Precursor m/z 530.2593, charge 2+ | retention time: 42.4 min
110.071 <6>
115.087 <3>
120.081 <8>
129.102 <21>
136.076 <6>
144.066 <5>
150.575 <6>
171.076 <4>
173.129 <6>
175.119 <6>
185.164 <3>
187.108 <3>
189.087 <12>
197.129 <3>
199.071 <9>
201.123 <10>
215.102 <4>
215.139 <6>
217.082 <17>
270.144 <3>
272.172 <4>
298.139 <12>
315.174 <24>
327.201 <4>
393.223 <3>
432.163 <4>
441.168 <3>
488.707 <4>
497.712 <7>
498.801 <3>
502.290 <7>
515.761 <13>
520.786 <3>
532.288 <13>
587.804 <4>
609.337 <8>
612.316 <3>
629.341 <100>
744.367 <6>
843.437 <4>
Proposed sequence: DTVDPPYPR
Confidence in the match: 99%
Other contenders: nothing close
Formula: C47H70N12O16 | Monoisotopic mass: 1058.5033 Da | Mass error: +0.7 ppm | Matched intensity: 64% | Cleavages seen: 6 of 8 | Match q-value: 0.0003 | Protein match: Vitronectin (VTN, P04004) | Species: Homo sapiens | Precursor neutral mass: 1058.504 Da
Peak annotations:
110.071 <6> (none)
115.087 <3> (none)
120.081 <8> (none)
129.102 <21> (none)
136.076 <6> (imm. Y)
144.066 <5> (none)
150.575 <6> (none)
171.076 <4> (none)
173.129 <6> (int TV-CO)
175.119 <6> (y1)
185.164 <3> (none)
187.108 <3> (int VD-CO)
189.087 <12> (a2)
197.129 <3> (none)
199.071 <9> (b2-H2O)
201.123 <10> (int TV)
215.102 <4> (int VD)
215.139 <6> (none)
217.082 <17> (b2)
270.144 <3> (none)
272.172 <4> (y2)
298.139 <12> (b3-H2O)
315.174 <24> (y5²⁺)
327.201 <4> (none)
393.223 <3> (none)
432.163 <4> (none)
441.168 <3> (none)
488.707 <4> (none)
497.712 <7> (none)
498.801 <3> (none)
502.290 <7> (none)
515.761 <13> (none)
520.786 <3> (none)
532.288 <13> (y4)
587.804 <4> (none)
609.337 <8> (none)
612.316 <3> (y5-NH3)
629.341 <100> (y5)
744.367 <6> (y6)
843.437 <4> (y7)

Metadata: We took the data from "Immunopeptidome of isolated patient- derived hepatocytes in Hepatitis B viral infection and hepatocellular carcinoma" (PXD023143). The specimen is from Homo sapiens. Sample conditions: extract: HLA-I bound peptides (immunoprecipitation). Measurement was carried out with no protease digestion. Which instrument and fragmentation? Orbitrap Fusion Lumos and HCD.